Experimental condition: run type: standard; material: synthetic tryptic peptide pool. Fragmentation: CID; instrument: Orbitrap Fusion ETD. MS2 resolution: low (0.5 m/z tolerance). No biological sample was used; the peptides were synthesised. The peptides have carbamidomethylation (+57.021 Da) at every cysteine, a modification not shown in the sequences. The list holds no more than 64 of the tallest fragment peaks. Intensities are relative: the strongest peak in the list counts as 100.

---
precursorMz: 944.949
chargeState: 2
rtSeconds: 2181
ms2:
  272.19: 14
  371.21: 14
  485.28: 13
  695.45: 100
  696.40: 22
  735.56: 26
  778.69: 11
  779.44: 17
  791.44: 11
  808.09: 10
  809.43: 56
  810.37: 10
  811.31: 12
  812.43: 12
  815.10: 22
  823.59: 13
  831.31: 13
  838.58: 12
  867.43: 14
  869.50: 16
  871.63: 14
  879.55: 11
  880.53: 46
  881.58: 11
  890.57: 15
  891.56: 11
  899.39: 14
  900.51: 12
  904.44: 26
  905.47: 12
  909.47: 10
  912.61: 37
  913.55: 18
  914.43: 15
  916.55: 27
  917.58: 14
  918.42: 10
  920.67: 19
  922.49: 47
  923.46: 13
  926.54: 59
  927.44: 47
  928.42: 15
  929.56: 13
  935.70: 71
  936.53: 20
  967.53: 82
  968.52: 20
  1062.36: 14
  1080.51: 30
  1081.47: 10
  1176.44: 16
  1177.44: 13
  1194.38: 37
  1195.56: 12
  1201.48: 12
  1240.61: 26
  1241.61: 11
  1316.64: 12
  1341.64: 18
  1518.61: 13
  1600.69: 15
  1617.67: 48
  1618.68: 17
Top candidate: METGETCISANPLNVPR
Est. probability: 99%
Competing matches: none
PTMs: only the fixed ones; Molecular formula: C77H129N23O28S2; Monoisotopic mass: 1887.8819 Da; Explained intensity: 57%; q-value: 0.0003; Termini: one end was not made by the enzyme
Fragment assignments:
  272.19 y2
  371.21 y3
  485.28 y4
  695.45 y6
  696.40 y6 13C
  791.44 y7-H2O
  809.43 y7
  810.37 y7 13C
  815.10 y15^2+
  879.55 y16^2+
  880.53 y8
  881.58 y8 13C
  922.49 b8
  923.46 b8 13C
  935.70 p-H2O^2+
  967.53 y9
  968.52 y9 13C
  1062.36 b10-H2O
  1080.51 y10 or b10
  1176.44 b11-H2O
  1194.38 b11
  1195.56 b11 13C
  1240.61 y11
  1241.61 y11 13C
  1341.64 y12
  1518.61 b14
  1600.69 b15-NH3
  1617.67 b15
  1618.68 b15 13C